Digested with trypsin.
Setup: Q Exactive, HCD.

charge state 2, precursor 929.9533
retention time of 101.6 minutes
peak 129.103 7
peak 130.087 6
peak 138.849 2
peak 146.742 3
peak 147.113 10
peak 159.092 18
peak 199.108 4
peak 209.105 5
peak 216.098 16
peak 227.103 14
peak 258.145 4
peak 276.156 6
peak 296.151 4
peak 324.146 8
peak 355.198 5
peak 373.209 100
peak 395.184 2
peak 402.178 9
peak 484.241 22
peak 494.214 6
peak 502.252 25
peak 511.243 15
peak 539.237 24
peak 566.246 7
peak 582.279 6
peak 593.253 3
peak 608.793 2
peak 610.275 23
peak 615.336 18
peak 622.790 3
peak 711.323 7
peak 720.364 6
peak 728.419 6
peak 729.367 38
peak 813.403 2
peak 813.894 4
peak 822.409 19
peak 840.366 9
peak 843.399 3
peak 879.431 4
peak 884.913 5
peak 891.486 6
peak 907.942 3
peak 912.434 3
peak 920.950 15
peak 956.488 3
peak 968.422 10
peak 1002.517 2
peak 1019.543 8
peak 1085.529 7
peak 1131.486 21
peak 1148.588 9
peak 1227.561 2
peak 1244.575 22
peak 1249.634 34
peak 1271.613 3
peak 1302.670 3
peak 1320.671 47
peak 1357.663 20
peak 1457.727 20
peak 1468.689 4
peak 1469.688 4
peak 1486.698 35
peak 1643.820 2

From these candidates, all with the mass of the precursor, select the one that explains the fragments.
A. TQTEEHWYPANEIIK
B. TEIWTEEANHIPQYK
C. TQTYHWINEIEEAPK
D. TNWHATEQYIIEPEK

D
Series b and y, matched ions: 2 for A, 2 for B, 2 for C and 29 for D.

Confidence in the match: 0.99
Assigned peaks:
  373.21 y3
  1320.67 y11
  729.37 y12++
  1486.70 b12
  1249.63 y10
  502.25 y4
  539.24 b4
  610.28 b5
  1244.58 b10
  484.24 y4-H2O
  1131.49 b9
  1457.73 y12
  1357.66 b11
  822.41 y13++
  159.09 W immonium
  615.34 y5
  216.10 b2
  920.95 prec-H2O++
  511.24 a4
  227.10 internal EP
  147.11 y1
  968.42 b8
  1148.59 y9
  402.18 b3
  840.37 b7
  324.15 internal WH
  1019.54 y8
  566.25 b9++
  129.10 y1-H2O
  711.32 b6
  276.16 y2
  891.49 y7
  728.42 y6
  582.28 a5
  720.36 y12-H2O++
  130.09 y1-NH3
  355.20 y3-H2O
  209.11 internal HA
  258.15 y2-H2O
  813.89 y13-NH3++
  296.15 internal WH-CO
  879.43 y14++
  199.11 internal EP-CO
  1469.69 b12-H2O isotope
  1468.69 b12-H2O
  1302.67 y11-H2O
  622.79 b10++
  593.25 b5-NH3
  395.18 internal WHA
  1643.82 y13
  813.40 y13-H2O++
  1002.52 y8-NH3